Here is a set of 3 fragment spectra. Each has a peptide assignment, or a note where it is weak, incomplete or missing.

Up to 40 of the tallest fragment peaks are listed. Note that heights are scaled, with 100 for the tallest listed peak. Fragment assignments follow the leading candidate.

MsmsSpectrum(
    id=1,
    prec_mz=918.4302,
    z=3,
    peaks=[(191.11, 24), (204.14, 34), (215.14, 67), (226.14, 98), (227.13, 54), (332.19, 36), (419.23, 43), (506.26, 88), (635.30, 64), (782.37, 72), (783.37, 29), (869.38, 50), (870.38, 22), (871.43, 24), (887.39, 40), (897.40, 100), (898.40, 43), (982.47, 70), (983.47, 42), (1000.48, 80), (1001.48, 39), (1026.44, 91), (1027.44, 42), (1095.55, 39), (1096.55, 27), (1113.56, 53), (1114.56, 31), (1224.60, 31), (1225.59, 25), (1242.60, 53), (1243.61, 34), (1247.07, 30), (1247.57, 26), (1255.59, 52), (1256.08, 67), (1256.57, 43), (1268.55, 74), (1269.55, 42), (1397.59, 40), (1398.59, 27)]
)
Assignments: nothing assigned
Candidate: no reliable match

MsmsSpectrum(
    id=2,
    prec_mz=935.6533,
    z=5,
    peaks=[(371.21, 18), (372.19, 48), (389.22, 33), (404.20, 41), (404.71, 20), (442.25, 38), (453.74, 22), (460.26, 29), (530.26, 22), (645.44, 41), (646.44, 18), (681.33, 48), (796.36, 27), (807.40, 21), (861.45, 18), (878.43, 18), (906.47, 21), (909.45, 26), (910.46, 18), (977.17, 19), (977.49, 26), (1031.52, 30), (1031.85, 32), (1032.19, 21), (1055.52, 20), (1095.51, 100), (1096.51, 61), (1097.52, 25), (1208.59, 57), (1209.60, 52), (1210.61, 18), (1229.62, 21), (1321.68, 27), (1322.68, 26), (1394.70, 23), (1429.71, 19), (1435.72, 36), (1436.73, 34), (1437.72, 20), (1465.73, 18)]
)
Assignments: nothing assigned
Candidate: no peptide assigned

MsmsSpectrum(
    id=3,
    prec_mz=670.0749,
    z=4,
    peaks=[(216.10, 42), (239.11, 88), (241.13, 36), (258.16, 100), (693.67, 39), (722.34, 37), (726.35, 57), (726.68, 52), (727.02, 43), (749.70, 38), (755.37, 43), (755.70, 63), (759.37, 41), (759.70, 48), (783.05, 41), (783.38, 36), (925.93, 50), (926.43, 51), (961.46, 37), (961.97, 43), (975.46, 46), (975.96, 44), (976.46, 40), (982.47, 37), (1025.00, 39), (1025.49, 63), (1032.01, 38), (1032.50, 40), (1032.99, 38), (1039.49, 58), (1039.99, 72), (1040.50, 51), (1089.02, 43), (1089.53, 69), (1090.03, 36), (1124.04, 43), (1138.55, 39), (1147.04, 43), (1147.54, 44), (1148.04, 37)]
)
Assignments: nothing assigned
Candidate: none found

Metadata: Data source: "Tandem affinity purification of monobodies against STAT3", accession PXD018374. organism=Homo sapiens. Acquired on Q Exactive. Fragments were measured at unit resolution, so match them within 0.5 m/z.